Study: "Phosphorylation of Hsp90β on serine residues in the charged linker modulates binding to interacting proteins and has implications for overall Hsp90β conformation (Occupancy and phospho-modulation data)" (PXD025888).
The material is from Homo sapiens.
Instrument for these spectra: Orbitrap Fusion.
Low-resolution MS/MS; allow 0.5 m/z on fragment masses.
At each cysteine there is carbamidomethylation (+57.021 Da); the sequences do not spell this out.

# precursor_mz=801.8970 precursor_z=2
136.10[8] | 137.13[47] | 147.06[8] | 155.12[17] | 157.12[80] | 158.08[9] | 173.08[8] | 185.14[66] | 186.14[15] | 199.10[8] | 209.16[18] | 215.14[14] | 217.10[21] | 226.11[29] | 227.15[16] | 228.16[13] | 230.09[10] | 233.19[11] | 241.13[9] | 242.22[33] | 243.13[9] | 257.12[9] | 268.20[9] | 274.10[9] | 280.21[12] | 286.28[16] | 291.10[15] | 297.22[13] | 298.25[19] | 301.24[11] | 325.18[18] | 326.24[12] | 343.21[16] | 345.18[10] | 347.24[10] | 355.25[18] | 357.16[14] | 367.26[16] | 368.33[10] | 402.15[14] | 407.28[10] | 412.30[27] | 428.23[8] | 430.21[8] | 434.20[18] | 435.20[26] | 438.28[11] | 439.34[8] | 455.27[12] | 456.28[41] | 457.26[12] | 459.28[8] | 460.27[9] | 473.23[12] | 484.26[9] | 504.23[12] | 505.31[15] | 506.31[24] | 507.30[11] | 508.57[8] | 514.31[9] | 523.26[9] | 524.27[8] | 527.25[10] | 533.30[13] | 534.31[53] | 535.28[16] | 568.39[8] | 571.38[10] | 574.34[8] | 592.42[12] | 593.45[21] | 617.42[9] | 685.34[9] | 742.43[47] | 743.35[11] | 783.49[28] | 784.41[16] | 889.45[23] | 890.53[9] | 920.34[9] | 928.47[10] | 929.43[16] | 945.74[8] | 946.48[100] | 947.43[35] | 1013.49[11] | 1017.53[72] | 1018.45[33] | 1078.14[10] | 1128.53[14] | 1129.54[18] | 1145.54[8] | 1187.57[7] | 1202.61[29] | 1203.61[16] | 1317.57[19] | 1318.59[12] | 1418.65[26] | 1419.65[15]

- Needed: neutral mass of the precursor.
  1601.779 Da, where the mass equals 2 times (m/z − 1.00728).

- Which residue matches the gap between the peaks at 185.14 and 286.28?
  The peaks are 101.14 apart, matching threonine (T) with residue mass 101.05.

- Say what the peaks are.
  155.12 y1 +K(+8)
242.22 y2 +S
355.25 y3 +L
456.28 y4 +T
571.38 y5 +D
685.34 y6 +N
742.43 y7 +G
889.45 y8 +F
946.48 y9 +G
1017.53 y10 +A
1145.54 y11 +Q
1202.61 y12 +G
1317.57 y13 +D
1418.65 y14 +T
185.14 b2 +AI
286.28 b3 +T
137.13 y1-H2O
438.28 y4-H2O
928.47 y9-H2O
929.43 y9-NH3
1128.53 y11-NH3
268.20 b3-H2O
568.39 b6-H2O
1129.54 b12-H2O
157.12 a2
430.21 a5
457.26 y4 iso1
743.35 y7 iso1
890.53 y8 iso1
947.43 y9 iso1
1018.45 y10 iso1
1203.61 y12 iso1
1318.59 y13 iso1
1419.65 y14 iso1

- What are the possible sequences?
  AITDGQAGFGNDTLSK(+8) [99%]

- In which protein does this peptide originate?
  YTH domain-containing family protein 3 (YTHDF3, Q7Z739), residues 165 to 180.

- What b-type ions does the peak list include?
  b2 and b3.

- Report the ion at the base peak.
  m/z 946.48: y9, the last 9 residues (GFGNDTLSK), charge 1+.